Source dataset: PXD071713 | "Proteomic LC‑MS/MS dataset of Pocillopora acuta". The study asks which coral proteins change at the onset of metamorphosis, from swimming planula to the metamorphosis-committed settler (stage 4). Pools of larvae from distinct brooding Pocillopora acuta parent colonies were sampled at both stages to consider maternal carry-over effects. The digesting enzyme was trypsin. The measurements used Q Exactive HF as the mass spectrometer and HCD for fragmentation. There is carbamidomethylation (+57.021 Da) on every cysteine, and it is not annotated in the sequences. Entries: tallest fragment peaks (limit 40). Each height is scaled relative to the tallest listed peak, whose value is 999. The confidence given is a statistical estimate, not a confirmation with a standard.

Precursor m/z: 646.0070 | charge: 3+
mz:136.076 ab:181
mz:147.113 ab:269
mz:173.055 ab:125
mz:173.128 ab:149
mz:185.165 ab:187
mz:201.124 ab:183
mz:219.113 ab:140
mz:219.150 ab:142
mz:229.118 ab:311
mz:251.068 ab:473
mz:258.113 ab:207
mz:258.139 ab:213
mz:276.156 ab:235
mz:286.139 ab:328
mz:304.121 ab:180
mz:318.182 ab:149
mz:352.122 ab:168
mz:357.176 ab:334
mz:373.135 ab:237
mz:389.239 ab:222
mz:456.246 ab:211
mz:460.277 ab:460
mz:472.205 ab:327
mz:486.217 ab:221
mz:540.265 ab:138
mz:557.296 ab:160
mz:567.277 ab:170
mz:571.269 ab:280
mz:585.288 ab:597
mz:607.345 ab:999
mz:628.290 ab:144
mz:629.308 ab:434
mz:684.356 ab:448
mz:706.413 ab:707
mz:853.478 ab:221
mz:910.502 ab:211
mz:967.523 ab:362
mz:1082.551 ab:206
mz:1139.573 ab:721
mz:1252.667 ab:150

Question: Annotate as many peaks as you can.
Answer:
147.11  y(1)+
173.06  internal-GD
201.12  a(2)+
219.11  internal-FA
229.12  b(2)+
276.16  y(2)+
286.14  internal-GEV
318.18  internal-VFA
357.18  b(4)+
373.14  internal-DAGE
389.24  y(3)+
460.28  y(4)+
486.22  b(5)+
557.30  a(6)+
567.28  b(6)-H2O+
585.29  b(6)+
607.35  y(5)+
684.36  b(7)+
706.41  y(6)+
853.48  y(7)+
910.50  y(8)+
967.52  y(9)+
1082.55  y(10)+
1139.57  y(11)+
1252.67  y(12)+

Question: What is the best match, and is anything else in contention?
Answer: LDAGEVVIGDGGFVFALEK
Estimated confidence: 0.99
Alternatives: nothing close